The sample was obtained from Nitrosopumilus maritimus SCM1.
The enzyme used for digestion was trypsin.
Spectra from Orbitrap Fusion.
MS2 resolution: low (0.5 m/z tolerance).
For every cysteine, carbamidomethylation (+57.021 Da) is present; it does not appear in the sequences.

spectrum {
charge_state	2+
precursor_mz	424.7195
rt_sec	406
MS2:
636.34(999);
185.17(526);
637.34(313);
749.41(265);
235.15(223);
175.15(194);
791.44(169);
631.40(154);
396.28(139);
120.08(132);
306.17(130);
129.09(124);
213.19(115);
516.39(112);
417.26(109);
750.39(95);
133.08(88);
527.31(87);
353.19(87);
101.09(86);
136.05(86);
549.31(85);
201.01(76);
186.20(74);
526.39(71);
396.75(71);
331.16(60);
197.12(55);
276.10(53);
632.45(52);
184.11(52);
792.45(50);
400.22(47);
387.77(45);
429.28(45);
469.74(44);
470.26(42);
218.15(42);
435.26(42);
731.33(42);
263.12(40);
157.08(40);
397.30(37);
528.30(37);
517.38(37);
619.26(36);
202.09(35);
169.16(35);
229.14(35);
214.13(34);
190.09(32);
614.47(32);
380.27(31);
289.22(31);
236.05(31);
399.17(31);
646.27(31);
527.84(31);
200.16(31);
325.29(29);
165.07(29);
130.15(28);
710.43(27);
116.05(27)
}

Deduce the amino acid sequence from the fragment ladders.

A neutral mass of 847.424 Da follows from the precursor at m/z 424.7195 with charge 2+.

Here is the y series, read from the C-terminus and starting from water plus a proton (19.018):
y1 175.15: +156.13 = R
y2 306.17: +131.02 = M
y3 435.26: +129.09 = E
y4 549.31: +114.05 = N
y5 636.34: +87.03 = S
y6 749.41: +113.07 = L/I
Final y -> MH+: 99.02 = V

The peptide VLSNEMR is the match, with a theoretical mass of 847.422 Da. Note that the steps do not separate L from I.

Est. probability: 99%
Peaks accounted for:
- 175.15: y(1)
- 185.17: a(2)
- 213.19: b(2)
- 289.22: y(2)-NH3
- 306.17: y(2)
- 396.28: b(4)-H2O
- 417.26: y(3)-H2O
- 435.26: y(3)
- 549.31: y(4)
- 619.26: y(5)-NH3
- 636.34: y(5)
- 637.34: y(5) iso1
- 731.33: y(6)-H2O
- 749.41: y(6)
- 750.39: y(6) iso1